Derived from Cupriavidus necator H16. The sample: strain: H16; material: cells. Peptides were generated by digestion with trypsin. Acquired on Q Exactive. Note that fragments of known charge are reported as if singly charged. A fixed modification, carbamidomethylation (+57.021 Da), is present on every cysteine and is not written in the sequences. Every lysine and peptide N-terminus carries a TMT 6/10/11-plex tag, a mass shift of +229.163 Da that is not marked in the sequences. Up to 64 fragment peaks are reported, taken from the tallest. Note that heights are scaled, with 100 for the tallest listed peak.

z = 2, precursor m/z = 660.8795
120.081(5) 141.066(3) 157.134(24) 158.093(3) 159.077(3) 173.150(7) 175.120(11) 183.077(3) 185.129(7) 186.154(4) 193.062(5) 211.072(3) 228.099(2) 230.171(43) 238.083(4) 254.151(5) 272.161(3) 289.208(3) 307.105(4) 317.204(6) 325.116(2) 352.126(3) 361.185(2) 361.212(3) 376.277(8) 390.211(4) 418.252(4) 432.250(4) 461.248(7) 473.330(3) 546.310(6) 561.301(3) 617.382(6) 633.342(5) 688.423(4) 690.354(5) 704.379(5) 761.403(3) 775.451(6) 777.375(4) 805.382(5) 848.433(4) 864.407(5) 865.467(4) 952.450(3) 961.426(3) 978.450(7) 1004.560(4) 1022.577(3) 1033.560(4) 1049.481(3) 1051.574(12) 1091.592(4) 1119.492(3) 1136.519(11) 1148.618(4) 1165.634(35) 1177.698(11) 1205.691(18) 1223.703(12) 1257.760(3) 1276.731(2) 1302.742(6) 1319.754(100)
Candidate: STQSAGSKP, confident, 99%
Modified residues: only the fixed ones
Monoisotopic mass: 1319.7451 Da
Share of listed intensity explained: 26%
Backbone bonds with an ion: 8 of 8
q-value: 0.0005
Observed mass: 1319.744 Da
Peaks accounted for:
230.171: whole tag
289.208: a1
317.204: b1
418.252: b2
473.330: y2
546.310: b3
617.382: y4
633.342: b4
688.423: y5
704.379: b5
761.403: b6
775.451: y6
848.433: b7
1004.560: y8
1177.698: a8
1205.691: b8